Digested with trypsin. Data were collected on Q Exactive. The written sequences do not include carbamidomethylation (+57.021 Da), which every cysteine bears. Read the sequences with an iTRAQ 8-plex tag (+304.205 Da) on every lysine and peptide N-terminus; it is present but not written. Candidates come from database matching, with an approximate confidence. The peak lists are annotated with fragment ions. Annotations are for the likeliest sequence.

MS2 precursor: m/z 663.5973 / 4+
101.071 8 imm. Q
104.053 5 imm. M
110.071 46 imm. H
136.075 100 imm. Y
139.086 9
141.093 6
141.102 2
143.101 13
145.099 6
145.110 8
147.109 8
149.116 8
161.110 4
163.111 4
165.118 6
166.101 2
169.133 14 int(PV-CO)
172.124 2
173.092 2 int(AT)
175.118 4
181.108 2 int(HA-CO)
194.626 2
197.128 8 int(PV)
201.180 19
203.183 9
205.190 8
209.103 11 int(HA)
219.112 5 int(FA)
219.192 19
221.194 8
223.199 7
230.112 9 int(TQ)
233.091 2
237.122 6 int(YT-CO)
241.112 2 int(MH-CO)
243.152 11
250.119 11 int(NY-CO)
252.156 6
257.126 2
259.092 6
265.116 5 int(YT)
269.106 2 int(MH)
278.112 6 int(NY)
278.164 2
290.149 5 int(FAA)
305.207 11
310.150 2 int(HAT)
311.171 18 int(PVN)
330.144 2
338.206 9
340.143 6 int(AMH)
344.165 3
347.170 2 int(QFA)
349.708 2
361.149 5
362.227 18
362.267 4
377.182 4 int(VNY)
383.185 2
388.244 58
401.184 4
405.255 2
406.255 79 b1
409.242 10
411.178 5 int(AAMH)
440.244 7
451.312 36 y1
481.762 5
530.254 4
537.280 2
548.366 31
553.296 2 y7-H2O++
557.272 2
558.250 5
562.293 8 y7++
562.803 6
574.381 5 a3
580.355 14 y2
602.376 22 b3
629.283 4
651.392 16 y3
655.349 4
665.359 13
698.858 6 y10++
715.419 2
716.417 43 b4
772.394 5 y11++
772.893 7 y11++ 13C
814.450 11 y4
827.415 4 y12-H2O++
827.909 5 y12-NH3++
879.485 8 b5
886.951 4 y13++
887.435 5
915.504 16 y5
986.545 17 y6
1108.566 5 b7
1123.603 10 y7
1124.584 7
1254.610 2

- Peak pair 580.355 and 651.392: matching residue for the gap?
  With a residue mass of 71.037, alanine (A) matches the gap of 71.037.

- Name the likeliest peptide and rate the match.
  TPVNYTQFAAMHATYAEK
Match confidence: near certain

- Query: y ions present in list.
  y1, y2, y3, y4, y5, y6, y7, y10, y11 and y13.

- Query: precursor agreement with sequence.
  The calculated m/z comes out at 663.5991, for an error of -2.8 ppm.

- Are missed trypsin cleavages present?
  No site was missed.